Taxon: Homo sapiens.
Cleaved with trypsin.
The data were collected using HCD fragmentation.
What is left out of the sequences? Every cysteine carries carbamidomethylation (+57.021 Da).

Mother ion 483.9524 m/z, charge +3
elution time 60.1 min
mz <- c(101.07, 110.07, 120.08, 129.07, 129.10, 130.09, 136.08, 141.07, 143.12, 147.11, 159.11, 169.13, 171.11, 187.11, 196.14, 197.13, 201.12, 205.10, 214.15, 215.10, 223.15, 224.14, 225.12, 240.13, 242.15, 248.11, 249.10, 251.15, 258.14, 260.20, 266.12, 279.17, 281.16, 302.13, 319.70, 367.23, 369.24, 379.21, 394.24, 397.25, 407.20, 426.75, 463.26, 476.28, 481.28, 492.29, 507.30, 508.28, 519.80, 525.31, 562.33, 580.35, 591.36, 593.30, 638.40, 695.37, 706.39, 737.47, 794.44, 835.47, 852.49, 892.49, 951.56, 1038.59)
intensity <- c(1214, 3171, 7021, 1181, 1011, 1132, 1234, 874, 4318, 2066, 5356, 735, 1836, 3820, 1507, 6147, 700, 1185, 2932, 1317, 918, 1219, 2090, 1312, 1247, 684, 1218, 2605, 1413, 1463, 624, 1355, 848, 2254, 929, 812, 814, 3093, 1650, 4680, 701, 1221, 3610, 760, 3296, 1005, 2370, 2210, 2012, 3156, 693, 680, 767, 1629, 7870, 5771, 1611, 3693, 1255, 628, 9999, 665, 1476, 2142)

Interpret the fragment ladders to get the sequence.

The precursor ion (m/z 483.9524, charge 3+) has a neutral mass of 1448.835 Da.

y series, read from the C-terminus, beginning at water plus a proton (19.018):
y1 147.11: +128.09 = K
y2 260.20: +113.09 = L/I
y3 397.25: +137.05 = H
y4 525.31: +128.06 = Q
y5 638.40: +113.09 = L/I
y6 737.47: +99.07 = V
y7 852.49: +115.02 = D
y8 951.56: +99.07 = V
y9 1038.59: +87.03 = S
Step from the last y ion to MH+: 411.25 = residues not identified by this step

Reading, N- to C-terminus: {411.25}SVDVLQHLK (unresolved stretches are given as masses). Read L as L or I.

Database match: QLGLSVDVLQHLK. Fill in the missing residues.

QLGL weighs 411.248, for the gap of 411.25.
Its calculated mass is 1448.835 Da, and the precursor gives 1448.835.

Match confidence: 99%
Ion assignments:
y1 147.11
y2 260.20
y3 397.25
y4 525.31
y5 638.40
y5²⁺ 319.70
y6 737.47
y6²⁺ 369.24
y7 852.49
y7²⁺ 426.75
y8 951.56
y8²⁺ 476.28
y9 1038.59
y9²⁺ 519.80
b2 242.15
y1-H2O 129.10
y1-NH3 130.09
y4-H2O 507.30
y4-NH3 508.28
y7-NH3 835.47
b2-H2O 224.14
b2-NH3 225.12
b3-H2O 281.16
b4-H2O 394.24
b5-H2O 481.28
b6-H2O 580.35
b7-H2O 695.37
b8-H2O 794.44
a1 101.07
a2 214.15
internal LG-CO 143.12
internal SV-CO 159.11
internal LG 171.11
internal SV 187.11
internal LS 201.12
internal VD 215.10
internal HL-CO 223.15
internal GLS-H2O 240.13
internal HL 251.15
internal GLS 258.14
internal QH 266.12
internal SVD 302.13
internal LQH 379.21
internal LQHL 492.29
immonium H 110.07